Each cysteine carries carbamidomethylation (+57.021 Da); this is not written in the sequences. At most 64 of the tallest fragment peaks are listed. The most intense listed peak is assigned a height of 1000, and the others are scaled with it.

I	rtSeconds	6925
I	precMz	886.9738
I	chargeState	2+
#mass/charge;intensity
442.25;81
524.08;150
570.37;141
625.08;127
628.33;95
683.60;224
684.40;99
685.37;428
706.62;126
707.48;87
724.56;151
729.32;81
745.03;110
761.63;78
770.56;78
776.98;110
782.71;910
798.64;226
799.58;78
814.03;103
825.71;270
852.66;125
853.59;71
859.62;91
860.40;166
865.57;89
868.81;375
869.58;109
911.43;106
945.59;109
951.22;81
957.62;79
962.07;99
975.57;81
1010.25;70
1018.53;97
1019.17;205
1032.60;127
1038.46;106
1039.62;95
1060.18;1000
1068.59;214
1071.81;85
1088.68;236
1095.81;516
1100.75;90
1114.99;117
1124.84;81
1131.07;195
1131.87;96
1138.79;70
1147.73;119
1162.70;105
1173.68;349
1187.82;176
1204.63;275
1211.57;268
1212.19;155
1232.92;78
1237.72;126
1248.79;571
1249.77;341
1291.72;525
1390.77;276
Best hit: VGLIVSGDSFIGSVEQR(+10)
Estimated confidence: confident, 99%
Modified residues: a heavy SILAC label on R17; Molecular formula: C71[13C]6H127N17[15N]4O26; Monoisotopic mass: 1771.9344 Da; Error: -0.8 ppm; Bonds covered: 11 of 16; Organism: Staphylococcus aureus; Order taken from the database: V1-I4, E15-R17
Peak labels: y3 442.25; y5 628.33; y6 685.37; y7 798.64; y7 13C 799.58; y8 945.59; b10-H2O 957.62; b10 975.57; y9 1032.60; b11 1088.68; y10 1147.73; y11 1204.63; b13 1232.92; y12 1291.72; y13 1390.77

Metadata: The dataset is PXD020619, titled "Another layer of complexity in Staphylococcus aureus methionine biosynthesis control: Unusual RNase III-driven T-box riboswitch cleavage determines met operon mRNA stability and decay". In terms of species, the sample is from Staphylococcus aureus subsp. aureus str. Newman. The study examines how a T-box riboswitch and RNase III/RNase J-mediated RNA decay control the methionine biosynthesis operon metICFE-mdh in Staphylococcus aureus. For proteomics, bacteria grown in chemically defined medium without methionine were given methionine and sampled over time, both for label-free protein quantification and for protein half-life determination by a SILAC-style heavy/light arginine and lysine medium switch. Proteolytic enzyme: trypsin. The spectra were recorded with CID fragmentation. Expect fragment mass errors of up to 0.5 m/z.